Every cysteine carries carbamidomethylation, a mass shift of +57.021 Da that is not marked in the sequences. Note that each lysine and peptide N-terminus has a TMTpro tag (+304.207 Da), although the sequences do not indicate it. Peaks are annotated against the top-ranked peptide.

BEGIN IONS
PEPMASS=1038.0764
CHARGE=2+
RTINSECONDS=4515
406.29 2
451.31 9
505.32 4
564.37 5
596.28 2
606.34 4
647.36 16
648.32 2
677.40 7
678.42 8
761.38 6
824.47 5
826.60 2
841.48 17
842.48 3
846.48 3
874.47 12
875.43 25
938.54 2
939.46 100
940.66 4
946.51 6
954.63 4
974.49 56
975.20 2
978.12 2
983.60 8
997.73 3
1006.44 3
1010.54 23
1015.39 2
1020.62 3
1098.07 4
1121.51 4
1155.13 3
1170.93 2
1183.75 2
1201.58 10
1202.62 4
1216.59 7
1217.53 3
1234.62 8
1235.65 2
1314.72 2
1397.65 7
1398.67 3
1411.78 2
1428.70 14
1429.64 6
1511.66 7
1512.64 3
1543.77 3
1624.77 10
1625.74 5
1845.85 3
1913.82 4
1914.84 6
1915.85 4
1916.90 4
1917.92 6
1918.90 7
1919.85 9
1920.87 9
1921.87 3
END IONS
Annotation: {"y4": 841.48, "b4": 647.36, "y9": 1428.70, "b6": 874.47, "b12": 1624.77, "y7": 1201.58, "y1": 451.31, "y3": 678.42, "b9": 1234.62, "b10": 1397.65, "b9-H2O": 1216.59, "b11": 1511.66, "y9 13C": 1429.64, "b5": 761.38, "b12 13C": 1625.74, "y2": 564.37, "y4-NH3": 824.47, "y7 13C": 1202.62, "b8": 1121.51, "y5": 954.63, "b11 13C": 1512.64, "b10 13C": 1398.67, "y4 13C": 842.48, "y10": 1543.77, "a6": 846.48, "y8": 1314.72, "b4 13C": 648.32, "b9 13C": 1235.65, "y9-NH3": 1411.78, "y7-H2O": 1183.75}
Rank 1: GGLDNICSIYNLK
Assignment confidence: 0.99
Mods: only the fixed ones | Theoretical neutral mass: 2074.1378 Da | Error: +0.2 ppm | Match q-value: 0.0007 | Order taken from the database: G1-L3, C7-S8

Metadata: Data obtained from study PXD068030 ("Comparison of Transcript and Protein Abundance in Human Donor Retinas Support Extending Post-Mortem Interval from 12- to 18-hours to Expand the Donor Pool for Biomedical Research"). Biological source: Homo sapiens. Sample conditions: material: retina (macular punch inferior to fovea); mixed in multiplex: post-mortem interval 12 h and 18 h, 7 donors; fraction: high pH fraction 31% acetonitrile. The proteins had been digested by trypsin. Fragment spectra were generated by CID and measured on Orbitrap Eclipse. The fragment scans are low resolution (about ±0.5 m/z).